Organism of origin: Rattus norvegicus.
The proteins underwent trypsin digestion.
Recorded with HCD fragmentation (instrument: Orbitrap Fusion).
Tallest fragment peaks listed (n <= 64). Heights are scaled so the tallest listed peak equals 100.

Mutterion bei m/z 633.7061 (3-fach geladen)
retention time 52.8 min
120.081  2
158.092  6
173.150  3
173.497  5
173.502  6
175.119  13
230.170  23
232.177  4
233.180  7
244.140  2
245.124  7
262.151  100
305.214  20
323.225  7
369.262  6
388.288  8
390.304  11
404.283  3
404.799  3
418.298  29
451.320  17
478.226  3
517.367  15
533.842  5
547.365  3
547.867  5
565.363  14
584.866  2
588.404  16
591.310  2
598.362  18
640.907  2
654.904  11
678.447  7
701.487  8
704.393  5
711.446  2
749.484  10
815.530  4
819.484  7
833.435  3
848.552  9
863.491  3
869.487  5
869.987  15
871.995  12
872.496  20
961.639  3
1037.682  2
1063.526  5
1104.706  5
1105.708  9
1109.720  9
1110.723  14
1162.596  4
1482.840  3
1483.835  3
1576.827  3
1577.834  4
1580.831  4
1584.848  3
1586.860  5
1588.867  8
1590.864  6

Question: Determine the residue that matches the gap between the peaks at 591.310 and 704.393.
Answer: Here the gap is 113.083, a match for leucine or isoleucine (L/I) with its residue mass of 113.084.

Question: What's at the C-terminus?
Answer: Arginine, written R.

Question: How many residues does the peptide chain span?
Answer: A total of 11 residues.

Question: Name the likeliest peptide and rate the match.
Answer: (tmtpro)-K(tmtpro)VTEELLTDSR
Confidence: 99%

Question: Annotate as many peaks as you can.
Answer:
175.119: y1
262.151: y2
478.226: y4
591.310: y5
704.393: y6
833.435: y7
1063.526: y9
1162.596: y10
369.262: b1++
533.842: b4++
598.362: b5++
654.904: b6++
711.446: b7++
819.484: b9++
158.092: y1-NH3
244.140: y2-H2O
245.124: y2-NH3
305.214: intact tag

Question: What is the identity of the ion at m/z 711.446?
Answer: That's b7++ at m/z 711.446, in other words the first 7 residues (KVTEELL), charge 2+.